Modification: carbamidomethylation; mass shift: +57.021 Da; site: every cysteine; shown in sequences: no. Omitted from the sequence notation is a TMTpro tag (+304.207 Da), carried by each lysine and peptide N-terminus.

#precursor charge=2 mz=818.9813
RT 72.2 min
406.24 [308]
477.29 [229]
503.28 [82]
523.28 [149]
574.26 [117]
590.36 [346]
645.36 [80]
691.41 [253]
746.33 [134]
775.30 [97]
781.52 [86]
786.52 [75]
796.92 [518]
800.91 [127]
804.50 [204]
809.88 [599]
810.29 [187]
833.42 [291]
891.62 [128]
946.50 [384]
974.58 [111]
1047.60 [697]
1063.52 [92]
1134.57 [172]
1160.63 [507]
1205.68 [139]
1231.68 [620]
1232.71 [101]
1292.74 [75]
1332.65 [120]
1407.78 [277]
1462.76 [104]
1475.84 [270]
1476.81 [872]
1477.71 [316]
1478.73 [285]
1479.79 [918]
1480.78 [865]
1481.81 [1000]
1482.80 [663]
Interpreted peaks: 406.24 -> b1 | 477.29 -> b2 | 503.28 -> y5 | 574.26 -> y6 | 590.36 -> b3 | 645.36 -> y7 | 691.41 -> b4 | 746.33 -> y8 | 786.52 -> b5-H2O | 804.50 -> b5 | 809.88 -> precursor-H2O^2+ | 833.42 -> y9 | 891.62 -> b6 | 946.50 -> y10 | 974.58 -> b7-H2O | 1047.60 -> y11 | 1063.52 -> b8 | 1134.57 -> b9 | 1160.63 -> y12 | 1205.68 -> b10 | 1231.68 -> y13 | 1232.71 -> y13 M+1 | 1292.74 -> b11 | 1462.76 -> b13
Proposed sequence: TALTLSTAAASGLR, very high
Modified residues: only the fixed ones
Theoretical neutral mass: 1635.9480 Da
Precursor error: +0.0 ppm
Cleavages seen: 12 of 13
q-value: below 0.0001
Source protein: Probable cytosol aminopeptidase (pepA, A0A291Q6F0)
Residues: 2-15

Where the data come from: The biological source of the sample is Streptomyces formicae. Sample conditions: material: whole-cell biomass; medium: SFM agar; time: 5 days growth. Proteolysis was carried out with trypsin. Spectra were recorded on Orbitrap Eclipse using CID fragmentation. Fragment tolerance: 0.5 m/z.